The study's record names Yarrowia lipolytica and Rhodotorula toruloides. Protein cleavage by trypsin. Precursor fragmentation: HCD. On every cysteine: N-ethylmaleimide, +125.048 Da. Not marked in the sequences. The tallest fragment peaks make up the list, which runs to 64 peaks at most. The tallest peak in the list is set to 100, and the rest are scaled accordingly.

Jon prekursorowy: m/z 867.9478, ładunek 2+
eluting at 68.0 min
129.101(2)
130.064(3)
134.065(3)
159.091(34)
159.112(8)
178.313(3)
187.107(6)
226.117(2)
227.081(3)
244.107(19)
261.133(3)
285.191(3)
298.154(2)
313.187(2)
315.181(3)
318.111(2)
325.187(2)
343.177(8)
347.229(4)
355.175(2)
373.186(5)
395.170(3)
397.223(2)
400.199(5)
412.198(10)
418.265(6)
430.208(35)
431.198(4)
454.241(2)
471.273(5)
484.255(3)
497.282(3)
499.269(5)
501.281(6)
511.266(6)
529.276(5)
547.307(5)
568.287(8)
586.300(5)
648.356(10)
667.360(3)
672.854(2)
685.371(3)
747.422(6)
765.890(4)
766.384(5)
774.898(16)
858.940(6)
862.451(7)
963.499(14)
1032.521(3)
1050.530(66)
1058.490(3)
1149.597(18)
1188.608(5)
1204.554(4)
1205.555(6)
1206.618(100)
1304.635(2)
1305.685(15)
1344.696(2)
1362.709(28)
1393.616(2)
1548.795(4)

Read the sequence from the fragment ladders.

Precursor neutral mass is 1733.881 Da (m/z 867.9478, charge state 2+).

y-ion series, C-terminus onward, starting at 19.018 (water plus a proton):
y(n) 347.229: +328.211 = an unread stretch
y(n) 418.265: +71.036 = A
y(n) 547.307: +129.042 = E
y(n) 648.356: +101.049 = T
y(n) 747.422: +99.066 = V
y(n) 862.451: +115.029 = D
y(n) 963.499: +101.048 = T
y(n) 1050.530: +87.031 = S
y(n) 1149.597: +99.067 = V
y(n) 1206.618: +57.021 = G
y(n) 1305.685: +99.067 = V
y(n) 1362.709: +57.024 = G
y(n) 1548.795: +186.086 = W
Subtract the last y ion from the whole peptide (MH+): 186.09 = maybe W, or S + V; order not shown

From a start of one proton (1.007), the b ions read from the N-terminal end:
b2 187.107: +186.100 = maybe S + V; order not shown
b3 373.186: +186.079 = W
b4 430.208: +57.022 = G
b5 529.276: +99.068 = V
b6 586.300: +57.024 = G
b7 685.371: +99.071 = V

These steps get as far as <186.100>WGVGVSTDVTEA<328.211>, leaving the gaps open.

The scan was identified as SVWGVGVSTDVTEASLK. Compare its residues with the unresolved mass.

186.100 Da is SV, whose residues add up to 186.100.
328.211 Da is SLK, whose residues add up to 328.211.
Total: 1733.884 Da calculated, 1733.881 Da from the precursor.

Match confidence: very high
Fragment matches:
m/z 129.10: y(1)-H2O
m/z 159.09: immonium W
m/z 159.11: a(2)
m/z 187.11: b(2)
m/z 244.11: WG internal
m/z 313.19: GVGV internal
m/z 343.18: VWG internal
m/z 347.23: y(3)
m/z 355.18: b(3)-H2O
m/z 373.19: b(3)
m/z 400.20: WGVG internal
m/z 412.20: b(4)-H2O
m/z 418.27: y(4)
m/z 430.21: b(4)
m/z 501.28: a(5)
m/z 511.27: b(5)-H2O
m/z 529.28: b(5)
m/z 547.31: y(5)
m/z 568.29: b(6)-H2O
m/z 586.30: b(6)
m/z 648.36: y(6)
m/z 667.36: b(7)-H2O
m/z 672.85: y(14)-H2O^2
m/z 685.37: b(7)
m/z 747.42: y(7)
m/z 765.89: y(15)-H2O^2
m/z 766.38: y(15)-NH3^2
m/z 774.90: y(15)^2
m/z 858.94: p-H2O^2
m/z 862.45: y(8)
m/z 963.50: y(9)
m/z 1032.52: y(10)-H2O
m/z 1050.53: y(10)
m/z 1149.60: y(11)
m/z 1206.62: y(12)
m/z 1305.69: y(13)
m/z 1344.70: y(14)-H2O
m/z 1362.71: y(14)
m/z 1548.80: y(15)